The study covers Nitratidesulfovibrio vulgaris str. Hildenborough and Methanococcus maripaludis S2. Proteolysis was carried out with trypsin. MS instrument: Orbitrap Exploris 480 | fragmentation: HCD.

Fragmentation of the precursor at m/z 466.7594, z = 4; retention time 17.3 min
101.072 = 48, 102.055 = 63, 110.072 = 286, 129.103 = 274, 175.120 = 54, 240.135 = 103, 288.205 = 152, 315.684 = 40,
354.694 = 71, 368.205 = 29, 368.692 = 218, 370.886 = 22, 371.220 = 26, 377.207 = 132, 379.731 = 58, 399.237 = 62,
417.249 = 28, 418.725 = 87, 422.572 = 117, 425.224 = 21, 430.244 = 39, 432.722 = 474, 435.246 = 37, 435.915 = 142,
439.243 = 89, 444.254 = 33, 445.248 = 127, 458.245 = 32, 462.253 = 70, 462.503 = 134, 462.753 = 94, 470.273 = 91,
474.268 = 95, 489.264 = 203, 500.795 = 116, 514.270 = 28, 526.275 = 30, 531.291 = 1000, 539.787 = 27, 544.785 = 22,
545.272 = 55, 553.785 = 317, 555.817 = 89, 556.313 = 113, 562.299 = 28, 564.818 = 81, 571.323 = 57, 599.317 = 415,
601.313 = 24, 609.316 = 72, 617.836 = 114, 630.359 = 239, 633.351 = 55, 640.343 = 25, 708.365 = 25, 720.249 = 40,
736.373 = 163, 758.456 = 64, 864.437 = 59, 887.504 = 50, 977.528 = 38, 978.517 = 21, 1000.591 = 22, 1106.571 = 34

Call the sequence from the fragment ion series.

Given a precursor m/z of 466.7594 and a charge of 4+, the neutral mass equals 1863.008 Da.

Take water plus a proton (19.018) as the start and read the y series from the C-terminus:
y1 175.120: +156.102 = R
y2 288.205: +113.085 = L/I
y3 417.249: +129.044 = E
y4 474.268: +57.019 = G
y5 531.291: +57.023 = G
y6 630.359: +99.068 = V
y7 758.456: +128.097 = K
y8 887.504: +129.048 = E
y9 1000.591: +113.087 = L/I
From: last y ion; to: whole peptide (MH+); difference: 863.42 = an unresolved gap

Reading the b ions from the N-terminus, with a proton (1.007) as the start:
b? 399.237: +398.230 = an unresolved gap
b? 470.273: +71.036 = A
b? 599.317: +129.044 = E
b? 736.373: +137.056 = H
b? 864.437: +128.064 = Q
b? 977.528: +113.091 = L/I
b? 1106.571: +129.043 = E

Reading, N- to C-terminus: [398.230 Da]AEHQLEKVGGELR (unresolved stretches are given as masses). I and L are not distinguished.

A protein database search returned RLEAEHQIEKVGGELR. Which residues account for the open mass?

RLE weighs 398.228, for the gap of 398.230.
The whole peptide comes to 1862.996 Da, against 1863.008 measured.

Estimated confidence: 99%
Explained peaks: Q immonium at 101.072, E immonium at 102.055, H immonium at 110.072, y1 at 175.120, y2 at 288.205, y6^2 at 315.684, b6^2 at 368.692, y7-17^2 at 371.220, y7^2 at 379.731, b3 at 399.237, y3 at 417.249, y11^3 at 422.572, b7^2 at 432.722, y8-18^2 at 435.246, y8^2 at 444.254, b11^3 at 445.248, p-18^4 at 462.253, p-17^4 at 462.503, p-17^4 iso1 at 462.753, b4 at 470.273, y4 at 474.268, b8^2 at 489.264, y9^2 at 500.795, y5-17 at 514.270, b14^3 at 526.275, y5 at 531.291, b9-18^2 at 544.785, b9-17^2 at 545.272, b9^2 at 553.785, y10-18^2 at 555.817, y10-17^2 at 556.313, a5 at 571.323, b5 at 599.317, b10-17^2 at 609.316, b10^2 at 617.836, y6 at 630.359, y11^2 at 633.351, b6 at 736.373, y7 at 758.456, b7 at 864.437, y8 at 887.504, b8 at 977.528, y9 at 1000.591, b9 at 1106.571